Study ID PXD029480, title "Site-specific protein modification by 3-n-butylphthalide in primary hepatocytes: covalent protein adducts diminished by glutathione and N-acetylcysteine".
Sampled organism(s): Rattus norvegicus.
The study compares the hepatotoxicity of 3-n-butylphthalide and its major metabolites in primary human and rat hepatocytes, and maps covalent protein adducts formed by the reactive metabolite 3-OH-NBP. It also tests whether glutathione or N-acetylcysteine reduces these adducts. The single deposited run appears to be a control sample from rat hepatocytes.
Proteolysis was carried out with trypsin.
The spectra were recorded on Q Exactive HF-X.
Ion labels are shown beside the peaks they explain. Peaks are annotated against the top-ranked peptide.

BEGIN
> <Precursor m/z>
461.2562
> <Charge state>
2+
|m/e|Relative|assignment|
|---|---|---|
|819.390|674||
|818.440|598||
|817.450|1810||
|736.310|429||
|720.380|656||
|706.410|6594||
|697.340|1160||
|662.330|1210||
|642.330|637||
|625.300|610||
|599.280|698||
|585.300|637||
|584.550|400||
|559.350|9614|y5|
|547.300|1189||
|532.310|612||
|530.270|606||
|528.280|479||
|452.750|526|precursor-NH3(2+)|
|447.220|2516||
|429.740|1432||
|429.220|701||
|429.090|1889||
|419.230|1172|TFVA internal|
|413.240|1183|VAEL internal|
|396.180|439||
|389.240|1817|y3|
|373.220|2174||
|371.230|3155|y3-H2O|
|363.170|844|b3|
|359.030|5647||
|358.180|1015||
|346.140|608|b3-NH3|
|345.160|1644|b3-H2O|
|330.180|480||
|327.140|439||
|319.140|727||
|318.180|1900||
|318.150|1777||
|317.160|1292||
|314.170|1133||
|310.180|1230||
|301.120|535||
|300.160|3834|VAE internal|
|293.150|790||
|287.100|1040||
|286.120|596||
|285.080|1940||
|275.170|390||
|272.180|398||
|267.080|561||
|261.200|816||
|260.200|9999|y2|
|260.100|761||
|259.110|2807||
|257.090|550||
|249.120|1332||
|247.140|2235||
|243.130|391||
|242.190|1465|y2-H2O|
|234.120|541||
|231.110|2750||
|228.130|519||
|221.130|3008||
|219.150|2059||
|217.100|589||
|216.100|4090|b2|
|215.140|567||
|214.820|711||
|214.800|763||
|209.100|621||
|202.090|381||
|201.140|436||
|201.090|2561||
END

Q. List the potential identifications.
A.
#1 NTFVAELK - 0.90

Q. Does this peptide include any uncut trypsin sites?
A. No missed cleavages.